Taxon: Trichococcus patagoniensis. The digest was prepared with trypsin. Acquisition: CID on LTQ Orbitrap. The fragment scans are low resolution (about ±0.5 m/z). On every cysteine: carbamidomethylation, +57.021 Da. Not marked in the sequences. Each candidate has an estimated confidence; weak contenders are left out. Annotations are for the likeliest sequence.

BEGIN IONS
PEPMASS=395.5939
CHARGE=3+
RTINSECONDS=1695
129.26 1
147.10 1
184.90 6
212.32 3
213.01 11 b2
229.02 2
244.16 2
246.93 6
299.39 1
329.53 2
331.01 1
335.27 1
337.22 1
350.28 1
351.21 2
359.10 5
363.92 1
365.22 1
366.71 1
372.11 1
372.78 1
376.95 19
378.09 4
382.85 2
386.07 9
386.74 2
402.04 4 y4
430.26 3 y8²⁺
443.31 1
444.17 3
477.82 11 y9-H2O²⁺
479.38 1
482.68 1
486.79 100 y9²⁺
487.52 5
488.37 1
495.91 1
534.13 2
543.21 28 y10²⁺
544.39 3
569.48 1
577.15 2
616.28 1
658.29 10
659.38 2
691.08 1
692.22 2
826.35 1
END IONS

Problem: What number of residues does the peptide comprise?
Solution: Number of residues: 11.

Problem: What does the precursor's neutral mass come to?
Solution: Neutral mass: 1183.760 Da; formula: (m/z − 1.00728) × 3.

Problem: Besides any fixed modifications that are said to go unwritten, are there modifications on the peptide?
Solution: No, none.

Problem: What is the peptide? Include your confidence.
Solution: VLLDKTIALAK
Confidence: 0.99

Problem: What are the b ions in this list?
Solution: b2.

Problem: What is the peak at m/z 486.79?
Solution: What appears at m/z 486.79 is y9²⁺, namely the last 9 residues (LDKTIALAK), charge 2+.

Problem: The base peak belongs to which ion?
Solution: The identity of the m/z 486.79 peak is y9²⁺: the last 9 residues (LDKTIALAK), charge 2+.